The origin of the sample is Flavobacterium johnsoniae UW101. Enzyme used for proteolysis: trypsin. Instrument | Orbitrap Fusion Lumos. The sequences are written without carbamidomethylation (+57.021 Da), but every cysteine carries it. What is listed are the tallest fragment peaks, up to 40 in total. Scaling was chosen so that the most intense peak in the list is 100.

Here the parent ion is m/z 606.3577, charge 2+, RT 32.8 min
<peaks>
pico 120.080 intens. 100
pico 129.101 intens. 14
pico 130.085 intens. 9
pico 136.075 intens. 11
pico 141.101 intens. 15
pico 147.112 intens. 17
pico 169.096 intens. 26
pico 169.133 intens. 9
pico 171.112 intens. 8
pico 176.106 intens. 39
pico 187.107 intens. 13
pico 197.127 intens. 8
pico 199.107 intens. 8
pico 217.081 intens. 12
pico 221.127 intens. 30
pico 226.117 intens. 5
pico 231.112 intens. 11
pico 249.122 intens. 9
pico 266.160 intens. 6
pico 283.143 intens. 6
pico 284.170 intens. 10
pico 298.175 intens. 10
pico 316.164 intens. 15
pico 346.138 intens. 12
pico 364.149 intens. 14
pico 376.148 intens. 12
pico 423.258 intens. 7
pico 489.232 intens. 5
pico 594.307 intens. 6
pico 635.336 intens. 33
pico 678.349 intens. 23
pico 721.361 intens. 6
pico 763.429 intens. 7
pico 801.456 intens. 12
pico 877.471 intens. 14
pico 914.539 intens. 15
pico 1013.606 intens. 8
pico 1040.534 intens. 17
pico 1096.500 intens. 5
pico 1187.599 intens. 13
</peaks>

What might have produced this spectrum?
TPVLLQYLHK, firm, 99%

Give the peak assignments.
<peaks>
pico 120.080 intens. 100 unknown
pico 129.101 intens. 14 y1-H2O
pico 130.085 intens. 9 y1-NH3
pico 136.075 intens. 11 immonium Y
pico 141.101 intens. 15 unknown
pico 147.112 intens. 17 y1
pico 169.096 intens. 26 unknown
pico 169.133 intens. 9 unknown
pico 171.112 intens. 8 a2
pico 176.106 intens. 39 unknown
pico 187.107 intens. 13 unknown
pico 197.127 intens. 8 unknown
pico 199.107 intens. 8 b2
pico 217.081 intens. 12 unknown
pico 221.127 intens. 30 unknown
pico 226.117 intens. 5 unknown
pico 231.112 intens. 11 unknown
pico 249.122 intens. 9 unknown
pico 266.160 intens. 6 y2-H2O
pico 283.143 intens. 6 unknown
pico 284.170 intens. 10 y2
pico 298.175 intens. 10 b3
pico 316.164 intens. 15 unknown
pico 346.138 intens. 12 unknown
pico 364.149 intens. 14 unknown
pico 376.148 intens. 12 unknown
pico 423.258 intens. 7 unknown
pico 489.232 intens. 5 unknown
pico 594.307 intens. 6 unknown
pico 635.336 intens. 33 unknown
pico 678.349 intens. 23 unknown
pico 721.361 intens. 6 unknown
pico 763.429 intens. 7 unknown
pico 801.456 intens. 12 y6
pico 877.471 intens. 14 unknown
pico 914.539 intens. 15 y7
pico 1013.606 intens. 8 y8
pico 1040.534 intens. 17 unknown
pico 1096.500 intens. 5 unknown
pico 1187.599 intens. 13 unknown
</peaks>
Another precursor seems to contribute: FTDVPAFYNKPDYIK [z=3] - b2 249.122, b3 364.149, y3 423.258, y5 635.336, y6 763.429, y7 877.471, y8 1040.534, y9 1187.599